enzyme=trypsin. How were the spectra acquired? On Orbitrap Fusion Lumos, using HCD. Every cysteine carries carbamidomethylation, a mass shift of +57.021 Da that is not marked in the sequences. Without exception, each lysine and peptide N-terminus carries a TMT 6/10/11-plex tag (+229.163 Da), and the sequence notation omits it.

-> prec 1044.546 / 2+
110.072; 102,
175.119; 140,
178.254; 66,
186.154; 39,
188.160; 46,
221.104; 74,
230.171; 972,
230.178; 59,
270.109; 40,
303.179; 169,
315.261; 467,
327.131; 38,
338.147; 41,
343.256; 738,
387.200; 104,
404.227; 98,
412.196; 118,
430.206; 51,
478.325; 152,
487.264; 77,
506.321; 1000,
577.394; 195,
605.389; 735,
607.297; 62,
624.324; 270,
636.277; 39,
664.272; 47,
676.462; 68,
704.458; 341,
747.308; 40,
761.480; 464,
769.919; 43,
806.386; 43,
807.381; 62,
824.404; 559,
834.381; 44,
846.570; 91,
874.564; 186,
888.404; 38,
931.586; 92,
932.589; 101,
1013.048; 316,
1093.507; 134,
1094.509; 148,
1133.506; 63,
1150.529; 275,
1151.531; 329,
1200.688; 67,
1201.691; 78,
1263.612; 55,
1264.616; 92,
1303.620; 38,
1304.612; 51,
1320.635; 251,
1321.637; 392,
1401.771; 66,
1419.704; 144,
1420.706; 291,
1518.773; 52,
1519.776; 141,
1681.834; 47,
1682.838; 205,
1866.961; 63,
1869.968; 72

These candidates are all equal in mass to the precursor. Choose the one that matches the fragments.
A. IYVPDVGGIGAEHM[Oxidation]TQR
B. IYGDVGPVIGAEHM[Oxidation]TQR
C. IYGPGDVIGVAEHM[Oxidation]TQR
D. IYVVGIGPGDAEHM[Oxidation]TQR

(D)

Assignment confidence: 0.99
Ions assigned: [(175.119, "y1"), (303.179, "y2"), (404.227, "y3"), (888.404, "y7"), (343.256, "b1"), (506.321, "b2"), (605.389, "b3"), (704.458, "b4"), (761.480, "b5"), (874.564, "b6"), (931.586, "b7"), (1200.688, "b10"), (387.200, "y3-NH3"), (487.264, "y4-CH4SO"), (624.324, "y5-CH4SO"), (824.404, "y7-CH4SO"), (1093.507, "y10-CH4SO"), (1150.529, "y11-CH4SO"), (1263.612, "y12-CH4SO"), (1320.635, "y13-CH4SO"), (1419.704, "y14-CH4SO"), (1518.773, "y15-CH4SO"), (1681.834, "y16-CH4SO"), (315.261, "a1"), (478.325, "a2"), (577.394, "a3"), (676.462, "a4"), (846.570, "a6"), (270.109, "int. PGD"), (327.131, "int. GPGD"), (338.147, "int. AEH"), (110.072, "Imm-H"), (230.171, "cleaved tag"), (932.589, "b7 iso1"), (1094.509, "y10-CH4SO iso1"), (1151.531, "y11-CH4SO iso1"), (1201.691, "b10 iso1"), (1321.637, "y13-CH4SO iso1")]